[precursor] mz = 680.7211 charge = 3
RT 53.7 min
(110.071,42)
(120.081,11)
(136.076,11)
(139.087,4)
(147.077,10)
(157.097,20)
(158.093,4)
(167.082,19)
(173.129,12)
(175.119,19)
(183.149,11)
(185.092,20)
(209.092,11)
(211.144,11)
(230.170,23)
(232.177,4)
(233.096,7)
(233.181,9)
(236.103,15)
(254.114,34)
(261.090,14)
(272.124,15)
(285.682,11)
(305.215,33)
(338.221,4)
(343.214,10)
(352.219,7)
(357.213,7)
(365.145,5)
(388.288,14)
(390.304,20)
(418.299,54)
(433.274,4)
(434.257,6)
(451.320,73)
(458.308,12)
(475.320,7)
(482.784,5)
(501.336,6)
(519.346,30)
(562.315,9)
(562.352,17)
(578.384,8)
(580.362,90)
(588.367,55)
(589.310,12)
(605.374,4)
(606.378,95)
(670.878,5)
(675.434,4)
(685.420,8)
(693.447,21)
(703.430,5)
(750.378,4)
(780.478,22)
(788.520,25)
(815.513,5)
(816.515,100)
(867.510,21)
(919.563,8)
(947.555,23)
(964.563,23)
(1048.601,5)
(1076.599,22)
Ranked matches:
  (+304.21)-ITSPLMEPSSIEK(+304.21) (prob. 0.99)
Chemical formula: C78[13C]14H156N16[15N]4O28S | Calculated monoisotopic mass: 2039.1470 Da | Error: -2.7 ppm | Intensity explained: 76% | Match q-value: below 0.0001 | Source protein: Proteasome subunit alpha type-5 (PSMA5, P28066) | Protein's organism: Homo sapiens | Observed mass: 2039.141 Da | Order not fixed by the main ion series: none
Identified fragments: 157.097 int. SP-CO, 167.082 int. SP-H2O, 183.149 int. PL-CO, 185.092 int. SP, 211.144 int. PL, 233.096 int. ME-CO, 254.114 int. PSS-H2O, 261.090 int. ME, 272.124 int. PSS, 305.215 cleaved tag, 338.221 y3-H2O++, 390.304 a1, 418.299 b1, 434.257 y5++, 451.320 y1, 482.784 y6++, 501.336 b2-H2O, 519.346 b2, 562.352 y2-H2O, 578.384 a3, 580.362 y2, 588.367 b3-H2O, 606.378 b3, 675.434 y3-H2O, 685.420 b4-H2O, 693.447 y3, 703.430 b4, 780.478 y4, 788.520 a5, 816.515 b5, 867.510 y5, 919.563 a6, 947.555 b6, 964.563 y6, 1048.601 a7, 1076.599 b7

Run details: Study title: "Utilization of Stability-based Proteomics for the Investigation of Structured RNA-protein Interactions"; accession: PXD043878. Taxon: Homo sapiens. The sample: strain: LNCaP; material: nuclear lysate. The protease here was trypsin. Spectra were recorded on Orbitrap Exploris 480 using HCD fragmentation.